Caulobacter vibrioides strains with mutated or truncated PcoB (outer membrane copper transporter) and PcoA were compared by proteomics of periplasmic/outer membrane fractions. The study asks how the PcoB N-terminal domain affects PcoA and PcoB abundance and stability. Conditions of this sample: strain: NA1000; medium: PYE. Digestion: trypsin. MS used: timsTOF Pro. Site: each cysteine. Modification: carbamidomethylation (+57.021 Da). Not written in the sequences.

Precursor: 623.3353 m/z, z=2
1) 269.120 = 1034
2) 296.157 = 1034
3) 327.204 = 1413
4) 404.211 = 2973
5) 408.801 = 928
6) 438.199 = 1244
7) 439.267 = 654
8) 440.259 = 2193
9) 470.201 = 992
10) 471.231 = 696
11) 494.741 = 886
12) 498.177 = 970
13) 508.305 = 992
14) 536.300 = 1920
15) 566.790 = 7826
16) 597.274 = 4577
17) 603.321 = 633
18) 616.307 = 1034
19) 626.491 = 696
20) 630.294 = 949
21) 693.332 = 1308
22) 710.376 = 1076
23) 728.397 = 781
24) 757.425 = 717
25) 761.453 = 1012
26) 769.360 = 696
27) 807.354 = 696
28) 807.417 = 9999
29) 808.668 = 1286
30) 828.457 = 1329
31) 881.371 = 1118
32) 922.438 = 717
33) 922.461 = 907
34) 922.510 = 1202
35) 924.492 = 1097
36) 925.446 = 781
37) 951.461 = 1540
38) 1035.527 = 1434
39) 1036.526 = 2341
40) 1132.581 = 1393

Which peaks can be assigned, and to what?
{"y6 2+": 404.211, "b5": 536.300, "y9 2+": 566.790, "y4": 597.274, "y5-NH3": 693.332, "y5": 710.376, "y6": 807.417, "y7": 922.438, "y8": 1035.527, "y9": 1132.581}

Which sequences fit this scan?
LPLDPIQMYR (confident, 99%)

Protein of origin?
Epoxide hydrolase (CCNA_01287, A0A0H3C661), residues 142 to 151.

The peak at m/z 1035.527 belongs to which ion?
Ion: y8. m/z: 1035.527. Corresponds to the last 8 residues (LDPIQMYR), charge 1+.